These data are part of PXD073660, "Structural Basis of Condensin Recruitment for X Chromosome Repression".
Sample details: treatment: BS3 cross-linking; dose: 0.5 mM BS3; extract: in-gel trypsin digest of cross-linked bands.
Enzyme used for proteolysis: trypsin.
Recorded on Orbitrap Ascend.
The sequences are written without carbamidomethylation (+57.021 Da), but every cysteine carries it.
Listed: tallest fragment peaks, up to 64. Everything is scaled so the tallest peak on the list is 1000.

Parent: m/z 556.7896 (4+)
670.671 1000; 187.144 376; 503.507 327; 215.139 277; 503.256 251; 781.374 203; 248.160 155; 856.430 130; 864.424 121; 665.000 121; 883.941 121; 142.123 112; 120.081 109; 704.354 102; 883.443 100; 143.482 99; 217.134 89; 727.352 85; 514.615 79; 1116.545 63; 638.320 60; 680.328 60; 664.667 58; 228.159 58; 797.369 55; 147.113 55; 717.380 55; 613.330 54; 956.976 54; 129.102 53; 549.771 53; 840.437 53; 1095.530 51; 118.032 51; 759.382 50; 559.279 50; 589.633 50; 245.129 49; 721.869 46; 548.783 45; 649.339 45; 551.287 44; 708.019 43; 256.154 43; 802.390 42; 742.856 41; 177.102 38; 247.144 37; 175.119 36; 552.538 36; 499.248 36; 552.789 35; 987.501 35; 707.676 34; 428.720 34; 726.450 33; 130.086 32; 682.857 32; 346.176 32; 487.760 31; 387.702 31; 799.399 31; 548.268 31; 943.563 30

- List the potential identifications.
  ITPFTFH(+15.99)GVISNITEM(+15.99)KEK (0.90)

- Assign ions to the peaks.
  147.113 y1, 551.287 y4, 680.328 y5, 781.374 y6, 1095.530 y9, 548.268 y9^2, 682.857 y12^2, 759.382 y13^2, 883.443 y15^2, 956.976 y16^2, 638.320 y16^3, 670.671 y17^3, 503.256 y17^4, 704.354 y18^3, 215.139 b2, 129.102 y1-18, 130.086 y1-17, 717.380 y6-64, 187.144 a2, 217.134 internal PF-28, 245.129 internal PF, 346.176 internal TPF, 120.081 immonium F, 503.507 y17^4 iso1, 883.941 y15^2 iso1